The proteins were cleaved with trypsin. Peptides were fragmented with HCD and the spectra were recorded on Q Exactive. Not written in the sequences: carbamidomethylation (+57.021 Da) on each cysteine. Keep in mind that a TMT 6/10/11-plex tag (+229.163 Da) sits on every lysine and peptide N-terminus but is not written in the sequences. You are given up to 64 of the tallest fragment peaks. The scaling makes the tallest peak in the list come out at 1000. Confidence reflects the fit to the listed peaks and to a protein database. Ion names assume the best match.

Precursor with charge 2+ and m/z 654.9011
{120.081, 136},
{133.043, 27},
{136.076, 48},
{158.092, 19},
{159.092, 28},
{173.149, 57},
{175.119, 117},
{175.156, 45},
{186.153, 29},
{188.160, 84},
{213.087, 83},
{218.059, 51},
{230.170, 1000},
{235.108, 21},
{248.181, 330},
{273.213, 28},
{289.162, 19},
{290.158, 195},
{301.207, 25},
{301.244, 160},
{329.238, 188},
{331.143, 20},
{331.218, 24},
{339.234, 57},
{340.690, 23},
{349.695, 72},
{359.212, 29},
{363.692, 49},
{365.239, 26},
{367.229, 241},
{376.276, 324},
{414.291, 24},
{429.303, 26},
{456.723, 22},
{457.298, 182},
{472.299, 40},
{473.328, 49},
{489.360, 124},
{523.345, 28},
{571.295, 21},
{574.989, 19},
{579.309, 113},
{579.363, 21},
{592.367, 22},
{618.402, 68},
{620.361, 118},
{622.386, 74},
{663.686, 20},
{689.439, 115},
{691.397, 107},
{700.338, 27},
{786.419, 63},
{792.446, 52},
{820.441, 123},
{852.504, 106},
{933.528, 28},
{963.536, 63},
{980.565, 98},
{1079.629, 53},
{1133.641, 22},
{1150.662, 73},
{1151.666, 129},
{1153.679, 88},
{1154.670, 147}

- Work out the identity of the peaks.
  y1	376.276
y2	489.360
y3	618.402
y4	689.439
y5	852.504
y6	980.565
b1	329.238
b2	457.298
b3	620.361
b4	691.397
b5	820.441
b6	933.528
y6-NH3	963.536
a1	301.244
a2	429.303
a3	592.367
a5	792.446
immonium Y	136.076
tag ion	230.170

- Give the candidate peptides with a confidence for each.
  {"VQYAELK": 0.99}